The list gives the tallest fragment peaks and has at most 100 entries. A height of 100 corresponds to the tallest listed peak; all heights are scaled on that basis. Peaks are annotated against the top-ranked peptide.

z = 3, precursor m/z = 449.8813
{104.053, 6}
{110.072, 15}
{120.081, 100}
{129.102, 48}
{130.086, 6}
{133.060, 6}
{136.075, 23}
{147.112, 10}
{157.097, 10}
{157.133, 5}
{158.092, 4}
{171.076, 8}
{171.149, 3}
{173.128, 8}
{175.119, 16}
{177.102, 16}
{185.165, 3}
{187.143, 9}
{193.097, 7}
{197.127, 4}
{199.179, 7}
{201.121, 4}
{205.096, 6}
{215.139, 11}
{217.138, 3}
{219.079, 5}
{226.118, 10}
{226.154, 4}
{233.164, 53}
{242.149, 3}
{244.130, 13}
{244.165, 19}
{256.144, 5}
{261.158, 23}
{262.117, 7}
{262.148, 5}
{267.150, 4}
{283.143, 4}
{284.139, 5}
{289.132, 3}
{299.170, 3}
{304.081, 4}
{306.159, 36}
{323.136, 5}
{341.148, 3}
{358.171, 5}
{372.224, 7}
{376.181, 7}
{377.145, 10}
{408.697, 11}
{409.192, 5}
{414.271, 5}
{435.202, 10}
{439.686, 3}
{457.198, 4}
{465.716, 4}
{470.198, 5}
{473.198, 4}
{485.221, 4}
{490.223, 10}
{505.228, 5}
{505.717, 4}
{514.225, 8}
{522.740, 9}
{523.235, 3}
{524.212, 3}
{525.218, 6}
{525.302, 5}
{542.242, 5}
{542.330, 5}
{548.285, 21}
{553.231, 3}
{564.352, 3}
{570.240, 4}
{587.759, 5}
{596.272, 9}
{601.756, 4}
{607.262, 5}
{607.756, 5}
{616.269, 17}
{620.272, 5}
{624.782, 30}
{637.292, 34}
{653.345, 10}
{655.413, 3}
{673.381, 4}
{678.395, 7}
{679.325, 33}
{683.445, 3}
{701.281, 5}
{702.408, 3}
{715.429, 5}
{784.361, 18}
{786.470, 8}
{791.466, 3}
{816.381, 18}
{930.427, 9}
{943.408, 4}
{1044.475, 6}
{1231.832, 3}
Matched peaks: 175.119 [y1], 306.159 [y2], 435.202 [y3], 548.285 [y4], 679.325 [y5], 816.381 [y6], 408.697 [y6^2+], 930.427 [y7], 465.716 [y7^2+], 1044.475 [y8], 522.740 [y8^2+], 596.272 [y9^2+], 624.782 [y10^2+], 157.097 [b2], 158.092 [y1-NH3], 289.132 [y2-NH3], 514.225 [y8-NH3^2+], 587.759 [y9-NH3^2+], 616.269 [y10-NH3^2+], 129.102 [a2], 177.102 [GF-CO internal], 205.096 [GF internal], 262.117 [FN internal], 104.053 [imm(M)], 110.072 [imm(H)], 120.081 [imm(F)]
Match: VGFNNHMIEMR, firm
Mods: none
Chemical formula: C57H90N18O16S2
Precursor mass error: -0.2 ppm
Intensity explained: 47%
Residues whose order the peaks leave open: none
Probable second peptide in the scan: IFFNDKN/2 at m/z 449.23, with 133.060 [y1], 261.158 [b2], 376.181 [y3], 490.223 [y4], 637.292 [b5], 784.361 [y6]

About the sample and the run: Sampled organism(s): Maribacter sp. MAR_2009_72. The digesting enzyme was trypsin. The instrument was Q Exactive HF, and the fragmentation method was HCD.